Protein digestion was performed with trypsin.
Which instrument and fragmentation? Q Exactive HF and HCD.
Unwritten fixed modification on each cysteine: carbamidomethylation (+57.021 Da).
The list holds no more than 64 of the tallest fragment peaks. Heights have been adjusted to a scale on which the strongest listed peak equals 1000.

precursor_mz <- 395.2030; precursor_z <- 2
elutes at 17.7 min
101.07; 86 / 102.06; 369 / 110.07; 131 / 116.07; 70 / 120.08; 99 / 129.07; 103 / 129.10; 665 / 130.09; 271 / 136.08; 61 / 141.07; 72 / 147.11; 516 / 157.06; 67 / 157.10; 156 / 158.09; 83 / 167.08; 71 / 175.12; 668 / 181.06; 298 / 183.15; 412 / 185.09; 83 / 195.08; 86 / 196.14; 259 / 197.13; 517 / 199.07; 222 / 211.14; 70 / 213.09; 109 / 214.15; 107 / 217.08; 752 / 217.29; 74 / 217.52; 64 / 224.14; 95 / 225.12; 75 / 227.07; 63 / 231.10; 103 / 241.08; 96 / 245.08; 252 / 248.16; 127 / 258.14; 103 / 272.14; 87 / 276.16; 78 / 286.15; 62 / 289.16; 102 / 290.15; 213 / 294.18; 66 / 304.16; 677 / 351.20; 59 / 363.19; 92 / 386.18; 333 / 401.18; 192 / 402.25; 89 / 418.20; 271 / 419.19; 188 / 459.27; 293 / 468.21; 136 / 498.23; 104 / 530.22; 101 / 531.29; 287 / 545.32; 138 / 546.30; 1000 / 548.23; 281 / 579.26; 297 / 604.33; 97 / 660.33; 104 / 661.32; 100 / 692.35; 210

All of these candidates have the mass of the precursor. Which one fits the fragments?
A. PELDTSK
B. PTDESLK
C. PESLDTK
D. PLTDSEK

Option D. Matched b and y ions per candidate: 2 for A, 3 for B, 4 for C and 6 for D.

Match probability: 85%
Could also be: PIDSETK 10%
Peak labels under the best match: y(1)-H2O = 129.10 | y(1) = 147.11 | a(2) = 183.15 | E immonium = 102.06 | y(5) = 579.26 | y(1)-NH3 = 130.09 | y(6) = 692.35 | y(2)-H2O = 258.14 | y(4)-NH3++ = 231.10 | y(3) = 363.19 | y(2) = 276.16 | b(2) = 211.14 | b(3)-H2O = 294.18